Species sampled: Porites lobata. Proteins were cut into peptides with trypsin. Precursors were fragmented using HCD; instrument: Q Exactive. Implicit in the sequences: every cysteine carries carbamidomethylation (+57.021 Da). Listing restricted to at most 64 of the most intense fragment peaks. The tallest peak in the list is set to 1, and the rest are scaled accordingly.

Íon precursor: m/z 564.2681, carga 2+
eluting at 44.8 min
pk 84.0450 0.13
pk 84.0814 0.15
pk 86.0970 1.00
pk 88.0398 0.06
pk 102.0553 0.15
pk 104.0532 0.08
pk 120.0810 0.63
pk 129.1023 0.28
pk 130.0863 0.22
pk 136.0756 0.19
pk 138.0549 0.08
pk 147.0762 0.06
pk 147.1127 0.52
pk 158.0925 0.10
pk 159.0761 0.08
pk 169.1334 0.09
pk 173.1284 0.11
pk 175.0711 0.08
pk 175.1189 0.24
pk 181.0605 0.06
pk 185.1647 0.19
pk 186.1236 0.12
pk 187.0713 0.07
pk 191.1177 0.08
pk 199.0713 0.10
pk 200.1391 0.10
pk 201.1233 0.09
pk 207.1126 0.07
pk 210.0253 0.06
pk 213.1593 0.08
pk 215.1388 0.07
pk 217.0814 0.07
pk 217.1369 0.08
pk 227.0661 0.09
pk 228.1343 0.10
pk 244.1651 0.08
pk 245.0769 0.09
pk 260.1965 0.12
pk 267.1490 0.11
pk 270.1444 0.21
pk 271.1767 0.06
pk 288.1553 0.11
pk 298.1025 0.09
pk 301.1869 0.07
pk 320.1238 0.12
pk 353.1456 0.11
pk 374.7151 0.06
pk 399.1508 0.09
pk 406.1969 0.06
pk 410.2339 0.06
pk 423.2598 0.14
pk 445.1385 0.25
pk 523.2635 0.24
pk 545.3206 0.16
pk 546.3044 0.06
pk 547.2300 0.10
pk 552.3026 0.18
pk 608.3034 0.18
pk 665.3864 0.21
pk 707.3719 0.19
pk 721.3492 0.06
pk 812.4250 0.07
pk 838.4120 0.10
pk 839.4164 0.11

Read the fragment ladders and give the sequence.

The precursor sits at m/z 564.2681 with charge 2+, so the neutral mass is 1126.522 Da.

y series, read from the C-terminus, beginning at water plus a proton (19.018):
y1 147.1127: +128.0949 = K
y2 260.1965: +113.0838 = L/I
y3 423.2598: +163.0633 = Y
y4 552.3026: +129.0428 = E
y5 665.3864: +113.0838 = L/I
y6 812.4250: +147.0386 = M(+15.99)
Between the last y ion and the whole peptide (MH+): 315.10 = maybe E + W; order not shown

These singly charged ions give only part of the sequence: {315.10}M[Oxidation]LEYLK. Each L may be isoleucine.

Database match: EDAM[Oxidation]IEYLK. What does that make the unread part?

Gap 315.10 -> EDA (315.107)
Calculated mass 1126.522 Da; observed 1126.522 Da.

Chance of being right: 99%
Peak annotations:
147.1127: y1
260.1965: y2
423.2598: y3
552.3026: y4
665.3864: y5
812.4250: y6
245.0769: b2
129.1023: y1-H2O
130.0863: y1-NH3
227.0661: b2-H2O
298.1025: b3-H2O
399.1508: b4-CH4SO
445.1385: b4-H2O
102.0553: a1
217.0814: a2
406.1969: internal-IEY
84.0450: immonium E-H2O
84.0814: immonium K-NH3
86.0970: immonium L/I
88.0398: immonium D
104.0532: immonium M
136.0756: immonium Y
Likely also present: SSLMVGSYGPK, 2+, precursor 563.28. Ions: b2 175.0711, y2 244.1651, b3 288.1553, y3 301.1869, y6 608.3034, y7 707.3719, y8 838.4120